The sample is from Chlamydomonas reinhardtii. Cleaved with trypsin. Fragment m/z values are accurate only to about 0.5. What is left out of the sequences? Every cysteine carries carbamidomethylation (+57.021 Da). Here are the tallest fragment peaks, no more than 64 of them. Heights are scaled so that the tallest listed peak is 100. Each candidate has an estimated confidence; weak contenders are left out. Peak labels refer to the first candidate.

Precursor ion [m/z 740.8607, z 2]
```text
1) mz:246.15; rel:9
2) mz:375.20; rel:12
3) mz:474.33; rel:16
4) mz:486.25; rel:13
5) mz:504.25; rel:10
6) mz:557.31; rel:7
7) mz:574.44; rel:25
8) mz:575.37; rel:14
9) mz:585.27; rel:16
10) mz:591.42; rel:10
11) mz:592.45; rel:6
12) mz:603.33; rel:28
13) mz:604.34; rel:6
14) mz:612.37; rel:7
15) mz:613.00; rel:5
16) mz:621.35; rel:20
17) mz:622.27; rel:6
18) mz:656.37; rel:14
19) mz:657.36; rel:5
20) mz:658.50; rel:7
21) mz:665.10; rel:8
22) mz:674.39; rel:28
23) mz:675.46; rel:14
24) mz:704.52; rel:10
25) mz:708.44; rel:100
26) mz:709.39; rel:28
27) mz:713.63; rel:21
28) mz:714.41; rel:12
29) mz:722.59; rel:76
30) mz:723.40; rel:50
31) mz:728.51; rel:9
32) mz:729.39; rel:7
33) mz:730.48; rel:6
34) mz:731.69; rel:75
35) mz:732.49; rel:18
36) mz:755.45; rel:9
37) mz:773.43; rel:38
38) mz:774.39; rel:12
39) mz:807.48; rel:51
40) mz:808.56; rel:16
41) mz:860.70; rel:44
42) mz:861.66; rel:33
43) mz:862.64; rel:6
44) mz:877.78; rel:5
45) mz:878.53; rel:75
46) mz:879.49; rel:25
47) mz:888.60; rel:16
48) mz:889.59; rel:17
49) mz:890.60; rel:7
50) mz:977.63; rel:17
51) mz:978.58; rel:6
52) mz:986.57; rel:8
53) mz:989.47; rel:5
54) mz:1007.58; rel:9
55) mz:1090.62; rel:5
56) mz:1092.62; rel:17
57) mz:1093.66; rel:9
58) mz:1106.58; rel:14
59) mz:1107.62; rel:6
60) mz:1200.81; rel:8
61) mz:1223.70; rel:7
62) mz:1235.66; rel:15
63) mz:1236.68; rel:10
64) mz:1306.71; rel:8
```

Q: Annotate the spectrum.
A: 246.15 y2, 375.20 y3, 474.33 y4, 486.25 b5-H2O, 504.25 b5, 585.27 b6-H2O, 603.33 b6, 612.37 y11^2, 621.35 y5, 622.27 y5 13C, 656.37 b7-H2O, 657.36 b7-H2O 13C, 674.39 b7, 675.46 b7 13C, 708.44 y6, 709.39 y6 13C, 731.69 prec-H2O^2, 755.45 b8-H2O, 773.43 b8, 774.39 b8 13C, 807.48 y7, 808.56 y7 13C, 878.53 y8, 879.49 y8 13C, 977.63 y9, 978.58 y9 13C, 989.47 b10-H2O, 1007.58 b10, 1092.62 y10, 1093.66 y10 13C, 1106.58 b11, 1107.62 b11 13C, 1223.70 y11, 1235.66 b12, 1236.68 b12 13C, 1306.71 b13

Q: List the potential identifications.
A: SGIMDVAVSM[Oxidation]VEAR
Chance of being right: 0.99